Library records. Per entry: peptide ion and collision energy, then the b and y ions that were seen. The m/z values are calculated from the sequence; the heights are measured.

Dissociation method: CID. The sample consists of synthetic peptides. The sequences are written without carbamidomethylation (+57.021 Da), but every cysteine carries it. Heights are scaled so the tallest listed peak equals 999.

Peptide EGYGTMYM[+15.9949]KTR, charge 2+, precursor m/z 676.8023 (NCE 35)
276.167, Intensität 190 y2+
350.135, Intensität 28 b3+
404.262, Intensität 172 y3+
407.156, Intensität 51 b4+
423.204, Intensität 42 y6++
502.239, Intensität 296 y8++
508.204, Intensität 26 b5+
539.223, Intensität 11 b9++
551.297, Intensität 333 y4+
583.770, Intensität 471 y9++
612.281, Intensität 999 y10++
639.244, Intensität 91 b6+
714.360, Intensität 459 y5+
802.308, Intensität 21 b7+
845.401, Intensität 407 y6+
946.448, Intensität 212 y7+
949.343, Intensität 16 b8+
1003.470, Intensität 318 y8+
1077.438, Intensität 48 b9+
1166.533, Intensität 23 y9+
1178.486, Intensität 192 b10+
1223.555, Intensität 15 y10+

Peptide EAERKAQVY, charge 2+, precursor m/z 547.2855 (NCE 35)
182.081, Intensität 393 y1+
201.087, Intensität 21 b2+
281.150, Intensität 137 y2+
330.130, Intensität 17 b3+
382.724, Intensität 205 y6++
407.214, Intensität 13 b7++
409.208, Intensität 68 y3+
456.749, Intensität 999 b8++
486.231, Intensität 173 b4+
608.340, Intensität 101 y5+
614.326, Intensität 66 b5+
685.363, Intensität 175 b6+
764.441, Intensität 132 y6+
813.421, Intensität 213 b7+
893.484, Intensität 181 y7+
912.490, Intensität 119 b8+

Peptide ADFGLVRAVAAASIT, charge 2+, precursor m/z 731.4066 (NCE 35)
233.150, Intensität 46 y2+
320.182, Intensität 174 y3+
334.140, Intensität 4 b3+
391.161, Intensität 131 b4+
391.219, Intensität 131 y4+
430.253, Intensität 6 y9++
462.256, Intensität 122 y5+
465.264, Intensität 12 b9++
479.788, Intensität 1 y10++
500.782, Intensität 22 b10++
504.245, Intensität 49 b5+
533.293, Intensität 208 y6+
536.301, Intensität 147 b11++
536.330, Intensität 147 y11++
571.819, Intensität 386 b12++
603.314, Intensität 50 b6+
615.336, Intensität 672 b13++
632.361, Intensität 44 y7+
638.375, Intensität 44 y13++
671.878, Intensität 430 b14++
695.888, Intensität 23 y14++
703.398, Intensität 106 y8+
759.415, Intensität 47 b7+
830.452, Intensität 53 b8+
859.500, Intensität 60 y9+
929.520, Intensität 509 b9+
958.568, Intensität 38 y10+
1000.557, Intensität 431 b10+
1071.595, Intensität 472 b11+
1071.652, Intensität 472 y11+
1128.674, Intensität 15 y12+
1142.632, Intensität 999 b12+
1229.664, Intensität 188 b13+
1342.748, Intensität 6 b14+

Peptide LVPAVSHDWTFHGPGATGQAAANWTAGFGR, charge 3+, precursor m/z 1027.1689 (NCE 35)
379.209, Intensität 50 y3+
381.250, Intensität 255 b4+
436.230, Intensität 221 y4+
480.318, Intensität 15 b5+
490.241, Intensität 46 y9++
503.261, Intensität 32 b9++
507.267, Intensität 63 y5+
561.278, Intensität 13 y11++
567.350, Intensität 101 b6+
608.315, Intensität 241 y6+
625.307, Intensität 112 y12++
627.319, Intensität 103 b11++
704.342, Intensität 50 y14++
704.409, Intensität 50 b7+
724.359, Intensität 141 b13++
739.860, Intensität 123 y15++
768.371, Intensität 92 y16++
772.886, Intensität 173 b14++
794.394, Intensität 238 y7+
801.397, Intensität 93 b15++
816.898, Intensität 479 y17++
819.436, Intensität 66 b8+
836.915, Intensität 292 b16++
908.437, Intensität 568 y8+
913.938, Intensität 264 y19++
915.950, Intensität 380 b18++
979.474, Intensität 999 y9+
979.979, Intensität 999 b19++
1005.515, Intensität 585 b9+
1015.498, Intensität 809 b20++
1050.512, Intensität 836 y10+
1051.016, Intensität 836 b21++
1086.535, Intensität 49 b22++
1106.563, Intensität 133 b10+
1131.035, Intensität 440 y22++
1143.556, Intensität 49 b23++
1188.549, Intensität 507 y23++
1236.596, Intensität 127 b24++
1249.607, Intensität 410 y12+
1253.631, Intensität 137 b11+
1287.120, Intensität 103 b25++
1306.629, Intensität 448 y13+
1385.647, Intensität 135 y27++
1390.690, Intensität 490 b12+
1434.173, Intensität 517 y28++
1447.712, Intensität 149 b13+
1535.735, Intensität 20 y16+
1826.868, Intensität 19 y19+
1958.951, Intensität 14 b19+
1973.937, Intensität 16 y20+

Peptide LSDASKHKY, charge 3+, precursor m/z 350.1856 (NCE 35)
182.081, Intensität 40 y1+
201.123, Intensität 85 b2+
224.121, Intensität 34 y3++
301.661, Intensität 10 b6++
310.176, Intensität 18 y2+
316.150, Intensität 27 b3+
331.685, Intensität 127 y5++
367.203, Intensität 112 y6++
370.190, Intensität 10 b7++
387.187, Intensität 6 b4+
424.717, Intensität 428 y7++
434.238, Intensität 112 b8++
447.235, Intensität 48 y3+
468.233, Intensität 999 y8++
602.314, Intensität 5 b6+
662.362, Intensität 4 y5+
733.399, Intensität 4 y6+
739.373, Intensität 1 b7+

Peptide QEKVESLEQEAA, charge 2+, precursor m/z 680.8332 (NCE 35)
258.108, Intensität 93 b2+
290.135, Intensität 46 y3+
351.177, Intensität 4 b6++
386.203, Intensität 22 b3+
418.193, Intensität 135 y4+
472.240, Intensität 16 b8++
485.272, Intensität 61 b4+
536.269, Intensität 83 b9++
547.236, Intensität 172 y5+
552.283, Intensität 15 y10++
600.791, Intensität 615 b10++
614.314, Intensität 230 b5+
636.309, Intensität 999 b11++
660.320, Intensität 72 y6+
701.346, Intensität 36 b6+
747.352, Intensität 203 y7+
814.430, Intensität 174 b7+
876.395, Intensität 73 y8+
943.473, Intensität 180 b8+
975.463, Intensität 33 y9+
1071.532, Intensität 97 b9+
1103.558, Intensität 65 y10+
1200.574, Intensität 41 b10+
1232.600, Intensität 1 y11+
1271.611, Intensität 1 b11+

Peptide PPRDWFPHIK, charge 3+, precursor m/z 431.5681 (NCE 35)
147.113, Intensität 48 y1+
176.111, Intensität 7 b3++
195.113, Intensität 5 b2+
199.132, Intensität 4 y3++
233.624, Intensität 167 b4++
247.658, Intensität 43 y4++
260.197, Intensität 63 y2+
321.192, Intensität 6 y5++
326.664, Intensität 30 b5++
351.214, Intensität 39 b3+
397.256, Intensität 25 y3+
400.198, Intensität 182 b6++
414.232, Intensität 94 y6++
448.724, Intensität 33 b7++
466.241, Intensität 65 b4+
494.309, Intensität 260 y4+
517.254, Intensität 708 b8++
549.796, Intensität 13 y8++
573.796, Intensität 300 b9++
598.322, Intensität 999 y9++
641.377, Intensität 18 y5+
652.320, Intensität 29 b5+
799.389, Intensität 45 b6+
827.456, Intensität 73 y6+
896.441, Intensität 2 b7+
1033.500, Intensität 5 b8+

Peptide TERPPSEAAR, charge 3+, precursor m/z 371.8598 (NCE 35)
159.100, Intensität 11 y3++
175.119, Intensität 19 y1+
194.103, Intensität 1 b3++
223.622, Intensität 2 y4++
231.098, Intensität 260 b2+
242.629, Intensität 8 b4++
246.156, Intensität 52 y2+
291.156, Intensität 11 b5++
315.664, Intensität 13 y6++
317.193, Intensität 194 y3+
334.672, Intensität 141 b6++
364.190, Intensität 62 y7++
387.199, Intensität 26 b3+
399.193, Intensität 92 b7++
434.712, Intensität 54 b8++
442.241, Intensität 999 y8++
446.236, Intensität 139 y4+
470.230, Intensität 4 b9++
484.251, Intensität 20 b4+
506.762, Intensität 636 y9++
533.268, Intensität 59 y5+
630.321, Intensität 14 y6+
668.336, Intensität 17 b6+
727.373, Intensität 3 y7+
797.379, Intensität 4 b7+
868.416, Intensität 2 b8+